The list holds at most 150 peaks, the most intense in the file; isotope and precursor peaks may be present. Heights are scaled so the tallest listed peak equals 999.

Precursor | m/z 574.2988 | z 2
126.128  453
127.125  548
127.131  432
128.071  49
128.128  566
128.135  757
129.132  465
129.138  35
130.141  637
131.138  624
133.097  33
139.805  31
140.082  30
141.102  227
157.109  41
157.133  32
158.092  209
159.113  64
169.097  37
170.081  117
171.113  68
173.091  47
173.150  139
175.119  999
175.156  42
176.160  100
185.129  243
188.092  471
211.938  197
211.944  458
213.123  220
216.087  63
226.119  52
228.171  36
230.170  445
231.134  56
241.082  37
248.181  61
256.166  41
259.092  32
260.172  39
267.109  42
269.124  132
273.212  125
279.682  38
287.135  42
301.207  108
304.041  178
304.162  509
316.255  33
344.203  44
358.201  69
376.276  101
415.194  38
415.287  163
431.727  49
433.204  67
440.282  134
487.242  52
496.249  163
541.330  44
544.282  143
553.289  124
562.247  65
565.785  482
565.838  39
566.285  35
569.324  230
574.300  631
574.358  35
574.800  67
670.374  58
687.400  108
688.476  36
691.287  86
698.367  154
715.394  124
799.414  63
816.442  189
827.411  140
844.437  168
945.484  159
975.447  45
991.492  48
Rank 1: (+229.16)-AREEEER - 0.99
Molecular formula: C43[13C]4H79N14[15N]O18; Theoretical neutral mass: 1146.5832 Da; Explained intensity: 68%; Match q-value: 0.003; Stretches of unproven order: none
Fragment matches: 175.119 y1 | 304.162 y2 | 433.204 y3 | 562.247 y4 | 691.287 y5 | 301.207 b1 | 715.394 b4 | 358.201 b4++ | 844.437 b5 | 487.242 b6++ | 157.109 y1-H2O | 158.092 y1-NH3 | 287.135 y2-NH3 | 415.194 y3-H2O | 440.282 b2-NH3 | 569.324 b3-NH3 | 698.367 b4-NH3 | 827.411 b5-NH3 | 273.212 a1 | 687.400 a4 | 816.442 a5 | 565.785 prec-NH3++ | 574.300 prec++ | 241.082 int. EE-H2O | 259.092 int. EE | 230.170 intact tag | 126.128 reporter | 127.125 reporter | 127.131 reporter | 128.128 reporter | 128.135 reporter | 129.132 reporter | 129.138 reporter | 130.141 reporter | 131.138 reporter | 566.285 prec-NH3++ isotope | 574.800 prec++ isotope

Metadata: Biological source: Mus musculus. The proteins underwent trypsin digestion. Data acquired on Q Exactive HF.